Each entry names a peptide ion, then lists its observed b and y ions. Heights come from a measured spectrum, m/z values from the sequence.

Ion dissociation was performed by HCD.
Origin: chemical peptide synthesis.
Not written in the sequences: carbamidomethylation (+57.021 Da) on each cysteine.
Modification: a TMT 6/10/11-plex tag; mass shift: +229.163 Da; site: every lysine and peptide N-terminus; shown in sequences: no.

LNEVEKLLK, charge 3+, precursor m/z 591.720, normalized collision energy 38
343.254 : 51 <b(1)>
376.276 : 85 <y(1)>
457.297 : 21 <b(2)>
480.355 : 59 <y(4)^2+>
489.360 : 52 <y(2)>
544.876 : 21 <y(5)^2+>
586.358 : 100 <b(6)^2+>
594.410 : 55 <y(6)^2+>
602.444 : 38 <y(3)>
642.900 : 46 <b(7)^2+>
658.931 : 16 <y(7)^2+>
685.408 : 25 <b(4)>
699.442 : 32 <b(8)^2+>
715.953 : 97 <y(8)^2+>
814.451 : 24 <b(5)>
959.702 : 6 <y(4)>
1088.744 : 6 <y(5)>

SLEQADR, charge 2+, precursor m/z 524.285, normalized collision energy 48
175.119 : 100 <y(1)>
290.146 : 4 <y(2)>
317.202 : 46 <b(1)>
430.286 : 42 <b(2)>
489.242 : 22 <y(4)>
559.329 : 69 <b(3)>
618.284 : 9 <y(5)>
687.387 : 11 <b(4)>
731.368 : 8 <y(6)>

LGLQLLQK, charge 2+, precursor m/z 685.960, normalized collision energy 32
343.254 : 64 <b(1)>
376.276 : 66 <y(1)>
400.276 : 43 <b(2)>
504.334 : 71 <y(2)>
513.360 : 61 <b(3)>
617.418 : 74 <y(3)>
641.418 : 81 <b(4)>
730.502 : 57 <y(4)>
754.502 : 68 <b(5)>
858.561 : 52 <y(5)>
867.586 : 63 <b(6)>
971.645 : 19 <y(6)>
995.645 : 36 <b(7)>
1028.667 : 100 <y(7)>

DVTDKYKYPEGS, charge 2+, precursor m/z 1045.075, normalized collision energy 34
345.197 : 51 <b(1)>
389.167 : 19 <y(4)>
444.266 : 15 <b(2)>
545.313 : 7 <b(3)>
552.230 : 8 <y(5)>
660.340 : 51 <b(4)>
715.408 : 72 <y(8)^2+>
769.463 : 83 <b(7)^2+>
772.922 : 8 <y(9)^2+>
823.445 : 10 <y(10)^2+>
850.995 : 100 <b(8)^2+>
872.980 : 36 <y(11)^2+>
909.488 : 17 <y(6)>
964.043 : 44 <b(10)^2+>
1017.598 : 14 <b(5)>
1072.551 : 10 <y(7)>
1180.661 : 15 <b(6)>
1429.809 : 15 <y(8)>
1544.836 : 9 <y(9)>